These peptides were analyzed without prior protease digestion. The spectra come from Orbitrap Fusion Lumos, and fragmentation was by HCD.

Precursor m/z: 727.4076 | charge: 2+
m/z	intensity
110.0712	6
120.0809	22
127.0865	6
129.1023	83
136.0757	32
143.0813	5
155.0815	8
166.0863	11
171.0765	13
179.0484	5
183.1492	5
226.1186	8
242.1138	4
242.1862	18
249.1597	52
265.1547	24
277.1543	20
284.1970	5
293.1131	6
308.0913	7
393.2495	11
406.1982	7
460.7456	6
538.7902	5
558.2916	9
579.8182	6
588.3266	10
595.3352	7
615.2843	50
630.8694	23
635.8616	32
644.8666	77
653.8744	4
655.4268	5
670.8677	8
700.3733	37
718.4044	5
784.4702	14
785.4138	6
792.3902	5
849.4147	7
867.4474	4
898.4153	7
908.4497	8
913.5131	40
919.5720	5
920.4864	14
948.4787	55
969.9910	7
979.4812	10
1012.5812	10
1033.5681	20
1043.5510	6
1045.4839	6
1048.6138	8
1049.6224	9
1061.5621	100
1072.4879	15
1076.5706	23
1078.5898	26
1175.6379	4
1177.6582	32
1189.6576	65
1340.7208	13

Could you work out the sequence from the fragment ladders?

In neutral form, the 2+ precursor at m/z 727.4076 has a mass of 1452.801 Da.

In the y series, reading runs from the C-terminus and begins at water plus a proton (19.018):
y1 166.0863: +147.0685 = F
y2 265.1547: +99.0684 = V
y3 393.2495: +128.0948 = K
y? 919.5720: +526.3225 = residues left unassigned
y? 1048.6138: +129.0418 = E
y? 1177.6582: +129.0444 = E
y? 1340.7208: +163.0626 = Y
Delta (MH+ - last y): 113.09 = L/I

b series, N-terminal residue first, counted from a proton (1.007):
b2 277.1543: +276.1470 = a gap that may be L/I + Y (this step gives no order)
b3 406.1982: +129.0439 = E
b? 792.3902: +386.1920 = residues left unassigned
b? 849.4147: +57.0245 = G
b? 948.4787: +99.0640 = V
b? 1061.5621: +113.0834 = L/I
b? 1189.6576: +128.0955 = K
What is left from the last b ion to MH+ less water: 246.14 = a gap that may be F + V (this step gives no order)

b 792.3902 plus y 919.5720 differs from the neutral mass plus two protons by 257.15 = a gap that may be E + K, or R + T (this step gives no order)

Sequence with mass gaps: LYEE<257.15>GVLKVF. L = Leu or Ile.

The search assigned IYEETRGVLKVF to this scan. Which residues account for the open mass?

Gap 257.15 -> TR (257.149)
Whole peptide: calculated 1452.798 Da, measured 1452.801.

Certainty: confident
Labelled peaks:
1061.5621  b9
644.8666  b11^2+
1189.6576  b10
948.4787  b8
249.1597  a2
635.8616  b11-H2O^2+
136.0757  imm Y
1177.6582  y10
265.1547  y2
120.0809  imm F
1033.5681  a9
277.1543  b2
242.1862  int LK
920.4864  a8
1340.7208  y11
166.0863  y1
393.2495  y3
1049.6224  y9 iso1
670.8677  y11^2+
1048.6138  y9
595.3352  b10^2+
406.1982  b3
849.4147  b7
293.1131  int YE
1043.5510  b9-H2O
792.3902  b6
919.5720  y8
718.4044  p-H2O^2+